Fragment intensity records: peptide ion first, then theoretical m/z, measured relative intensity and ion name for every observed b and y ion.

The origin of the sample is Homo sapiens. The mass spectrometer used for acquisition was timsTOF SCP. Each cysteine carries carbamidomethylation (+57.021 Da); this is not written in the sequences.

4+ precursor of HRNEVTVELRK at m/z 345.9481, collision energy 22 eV
269.130[55] <b(4)²⁺>; 303.214[4] <y(2)>; 318.664[41] <b(5)²⁺>; 322.708[67] <y(5)²⁺>; 408.210[24] <b(3)>; 416.298[100] <y(3)>; 537.253[34] <b(4)>; 545.341[35] <y(4)>
636.321[36] <b(5)>; 644.409[28] <y(5)>; 737.369[10] <b(6)>; 745.457[37] <y(6)>; 836.437[22] <b(7)>

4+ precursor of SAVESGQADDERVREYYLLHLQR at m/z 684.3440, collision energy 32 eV
387.187[94] <b(4)>; 416.262[66] <y(3)>; 474.219[45] <b(5)>; 553.320[85] <y(4)>; 745.417[60] <y(11)²⁺>; 823.468[86] <y(12)²⁺>; 887.989[100] <y(13)²⁺>

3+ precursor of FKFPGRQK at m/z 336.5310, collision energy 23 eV
276.171[25] <b(2)>; 293.177[15] <y(5)²⁺>; 366.711[26] <y(6)²⁺>; 423.239[15] <b(3)>; 430.759[21] <y(7)²⁺>; 431.272[14] <y(3)>; 488.294[32] <y(4)>; 585.347[100] <y(5)>
732.415[24] <y(6)>; 733.414[18] <b(6)>

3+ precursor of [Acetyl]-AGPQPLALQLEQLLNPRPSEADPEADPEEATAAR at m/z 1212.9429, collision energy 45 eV
246.156[55] <y(2)>; 396.188[84] <b(4)>; 489.278[78] <y(5)>; 606.325[84] <b(6)>; 618.321[63] <y(6)>; 628.791[95] <y(12)²⁺>; 677.362[64] <b(7)>; 790.446[64] <b(8)>
844.416[94] <y(8)>; 941.531[100] <b(17)²⁺>; 959.443[66] <y(9)>; 1004.964[54] <y(19)²⁺>; 1030.480[78] <y(10)>; 1061.985[13] <y(20)²⁺>

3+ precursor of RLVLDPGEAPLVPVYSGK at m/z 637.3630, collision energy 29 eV
440.748[83] <b(8)²⁺>; 454.230[17] <y(4)>; 476.267[42] <b(9)²⁺>; 480.282[100] <y(9)²⁺>; 524.793[87] <b(10)²⁺>; 597.372[55] <b(5)>; 630.869[73] <b(12)²⁺>; 650.351[57] <y(6)>
749.419[42] <y(7)>; 751.446[45] <b(7)>; 880.489[79] <b(8)>; 882.488[50] <b(17)²⁺>; 951.526[59] <b(9)>; 959.556[69] <y(9)>; 1159.636[85] <y(11)>

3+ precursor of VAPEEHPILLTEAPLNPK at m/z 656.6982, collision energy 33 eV
244.166[43] <y(2)>; 284.676[40] <y(5)²⁺>; 320.195[35] <y(6)²⁺>; 358.208[35] <y(3)>; 397.208[8] <b(4)>; 435.240[3] <y(8)²⁺>; 471.293[25] <y(4)>; 493.769[40] <b(9)²⁺>
568.345[100] <y(5)>; 639.382[65] <y(6)>; 663.310[28] <b(6)>; 760.362[3] <b(7)>; 768.425[27] <y(7)>; 786.443[7] <y(14)²⁺>; 869.473[54] <y(8)>; 899.491[38] <y(16)²⁺>
935.009[23] <y(17)²⁺>; 982.557[13] <y(9)>

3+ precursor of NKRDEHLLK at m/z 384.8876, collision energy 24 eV
260.197[71] <y(2)>; 373.281[62] <y(3)>; 390.691[58] <b(6)²⁺>; 447.233[65] <b(7)²⁺>; 455.759[76] <y(7)²⁺>; 503.775[22] <b(8)²⁺>; 510.340[38] <y(4)>; 514.273[69] <b(4)>
519.806[100] <y(8)²⁺>; 639.382[57] <y(5)>; 643.316[97] <b(5)>; 780.375[81] <b(6)>; 893.459[43] <b(7)>

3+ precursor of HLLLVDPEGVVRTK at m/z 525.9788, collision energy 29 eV
364.234[84] <b(3)>; 404.262[64] <y(3)>; 443.261[100] <y(8)²⁺>; 477.318[61] <b(4)>; 500.775[63] <y(9)²⁺>; 602.398[8] <y(5)>; 659.420[50] <y(6)>; 691.414[91] <b(6)>
788.462[48] <y(7)>; 788.466[56] <b(7)>; 885.515[9] <y(8)>; 1000.542[45] <y(9)>

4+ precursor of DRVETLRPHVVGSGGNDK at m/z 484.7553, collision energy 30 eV
262.140[64] <y(2)>; 435.743[51] <b(7)²⁺>; 484.270[64] <b(8)²⁺>; 490.226[77] <y(5)>; 500.246[54] <b(4)>; 552.799[100] <b(9)²⁺>; 577.258[43] <y(6)>; 601.294[24] <b(5)>
602.333[29] <b(10)²⁺>; 634.279[60] <y(7)>; 733.348[37] <y(8)>; 870.479[38] <b(7)>

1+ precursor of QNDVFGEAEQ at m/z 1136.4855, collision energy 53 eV
358.136[86] <b(3)>; 533.220[68] <y(5)>; 680.289[12] <y(6)>; 790.337[55] <b(7)>; 861.374[31] <b(8)>; 990.416[100] <b(9)>

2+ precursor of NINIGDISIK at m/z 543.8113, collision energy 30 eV
260.197[91] <y(2)>; 347.229[100] <y(3)>; 575.340[71] <y(5)>; 632.361[86] <y(6)>; 859.488[84] <y(8)>